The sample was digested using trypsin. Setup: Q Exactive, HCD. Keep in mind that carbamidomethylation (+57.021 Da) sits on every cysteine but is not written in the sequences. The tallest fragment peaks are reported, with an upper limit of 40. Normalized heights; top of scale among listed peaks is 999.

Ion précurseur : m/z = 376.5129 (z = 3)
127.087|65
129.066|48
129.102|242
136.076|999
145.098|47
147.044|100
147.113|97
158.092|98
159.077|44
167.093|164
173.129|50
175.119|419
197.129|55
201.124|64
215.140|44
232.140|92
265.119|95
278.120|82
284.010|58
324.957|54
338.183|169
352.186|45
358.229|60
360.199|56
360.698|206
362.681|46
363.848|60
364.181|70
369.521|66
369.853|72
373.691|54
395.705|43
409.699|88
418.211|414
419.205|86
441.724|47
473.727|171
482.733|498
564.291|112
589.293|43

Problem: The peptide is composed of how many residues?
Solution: Length: 9 residues.

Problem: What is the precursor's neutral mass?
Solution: 1126.517 Da = 3 × (m/z − 1.00728).

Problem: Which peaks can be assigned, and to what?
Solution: 136.076 is imm(Y) | 158.092 is y1-17 | 175.119 is y1 | 232.140 is y2 | 265.119 is a2 | 352.186 is y6-17^2+ | 360.199 is y3 | 360.698 is y6^2+ | 409.699 is y7-17^2+ | 418.211 is y7^2+ | 473.727 is y8-18^2+ | 482.733 is y8^2+ | 564.291 is y5

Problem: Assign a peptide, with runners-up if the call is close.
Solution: YEDRGFQGR (prob. 0.99)

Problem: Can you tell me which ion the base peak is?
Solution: The ion imm(Y) accounts for m/z 136.076: the immonium ion of tyrosine.

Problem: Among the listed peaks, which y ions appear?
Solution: y1, y2, y3, y5, y6, y7 and y8.

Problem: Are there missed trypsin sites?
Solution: 1: after R4.